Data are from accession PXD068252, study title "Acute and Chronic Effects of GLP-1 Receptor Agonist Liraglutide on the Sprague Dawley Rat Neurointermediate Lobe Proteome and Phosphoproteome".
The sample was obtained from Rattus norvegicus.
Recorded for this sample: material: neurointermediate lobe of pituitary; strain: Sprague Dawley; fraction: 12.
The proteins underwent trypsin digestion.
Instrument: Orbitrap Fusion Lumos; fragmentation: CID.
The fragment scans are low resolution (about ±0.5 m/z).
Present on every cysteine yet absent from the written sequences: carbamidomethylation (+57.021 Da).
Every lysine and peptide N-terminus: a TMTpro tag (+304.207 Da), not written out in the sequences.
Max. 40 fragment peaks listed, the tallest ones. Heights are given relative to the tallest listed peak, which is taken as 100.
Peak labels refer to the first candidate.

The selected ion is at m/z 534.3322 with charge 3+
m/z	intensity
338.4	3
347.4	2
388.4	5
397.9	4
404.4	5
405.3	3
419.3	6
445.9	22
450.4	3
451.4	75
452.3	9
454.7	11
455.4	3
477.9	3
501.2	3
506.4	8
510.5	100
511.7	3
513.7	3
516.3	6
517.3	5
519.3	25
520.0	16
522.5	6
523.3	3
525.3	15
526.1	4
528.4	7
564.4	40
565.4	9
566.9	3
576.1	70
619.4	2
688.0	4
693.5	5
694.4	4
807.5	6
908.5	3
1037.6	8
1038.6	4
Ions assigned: 510.5 b(6)-H2O^2+ | 451.4 y(1) | 576.1 b(7)^2+ | 564.4 y(2) | 519.3 b(6)^2+ or y(6)^2+ | 454.7 b(5)^2+ or y(5)^2+ | 1037.6 b(6) | 807.5 b(4) | 404.4 b(4)^2+ | 693.5 y(3) | 1038.6 b(6) isotope | 397.9 y(4)^2+ | 908.5 b(5) | 347.4 y(3)^2+
Best candidate: FLELTELK (prob. 0.99)
Mods: only the fixed ones | Theoretical neutral mass: 1599.9733 Da | Mass error: +0.9 ppm | Intensity explained: 69% | Backbone bonds with an ion: 4 of 7 | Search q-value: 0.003 | Neutral mass: 1599.975 Da | Residues whose order the peaks leave open: F1-L4